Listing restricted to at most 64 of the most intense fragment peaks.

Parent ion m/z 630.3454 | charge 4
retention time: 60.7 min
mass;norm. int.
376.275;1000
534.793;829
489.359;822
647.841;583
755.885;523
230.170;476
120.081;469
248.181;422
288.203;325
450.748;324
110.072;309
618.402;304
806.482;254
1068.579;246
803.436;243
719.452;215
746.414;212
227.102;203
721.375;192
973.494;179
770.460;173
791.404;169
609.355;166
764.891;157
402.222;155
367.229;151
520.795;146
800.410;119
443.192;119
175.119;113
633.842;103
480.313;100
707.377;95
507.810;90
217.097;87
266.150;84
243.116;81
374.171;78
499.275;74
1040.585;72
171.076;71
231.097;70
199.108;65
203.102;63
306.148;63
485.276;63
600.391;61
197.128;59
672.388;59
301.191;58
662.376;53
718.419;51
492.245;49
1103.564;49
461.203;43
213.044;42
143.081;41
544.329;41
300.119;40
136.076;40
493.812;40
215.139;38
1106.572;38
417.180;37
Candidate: [TMT6plex]-HIEHGPPAPEFSALSTEIK[TMT6plex] (confidence 99%)
Mods: a TMT 6/10/11-plex tag on the N-terminus and a TMT 6/10/11-plex tag on K19 | Formula: C109[13C]8H182N26[15N]2O33 | Monoisotopic mass: 2517.3633 Da | Precursor error: -4.3 ppm | Intensity explained: 77% | Protein's organism: Equus caballus | Precursor neutral mass: 2517.352 Da
Matched peaks:
* 110.072 = imm H
* 120.081 = imm F
* 199.108 = internal PE-CO
* 203.102 = internal TE-CO
* 227.102 = internal PE
* 230.170 = whole tag
* 231.097 = internal TE
* 266.150 = internal PPA
* 301.191 = y3-NH3++
* 306.148 = internal FSA
* 367.229 = b1
* 374.171 = internal PEF
* 376.275 = y1
* 402.222 = b5++
* 450.748 = b6++
* 461.203 = internal PEFS
* 480.313 = b2
* 489.359 = y2
* 492.245 = internal PPAPE
* 499.275 = b7++
* 534.793 = b8++
* 600.391 = y3-H2O
* 609.355 = b3
* 618.402 = y3
* 647.841 = b10++
* 718.419 = a4
* 719.452 = y4
* 721.375 = b11++
* 746.414 = b4
* 755.885 = b12-H2O++
* 764.891 = b12++
* 791.404 = b13-H2O++
* 800.410 = b13++
* 803.436 = b5
* 806.482 = y5
* 1040.585 = a8
* 1068.579 = b8

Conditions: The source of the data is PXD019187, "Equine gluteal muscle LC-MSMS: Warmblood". The sample originates from Equus caballus. Recorded for this sample: strain: Warmblood; material: gluteus medius muscle; mixed groups: myofibrillar myopathy and control horses in one TMT10 set; extract: RIPA buffer protein extract, tryptic peptides. The enzyme used for digestion was trypsin. Instrument used: Q Exactive HF.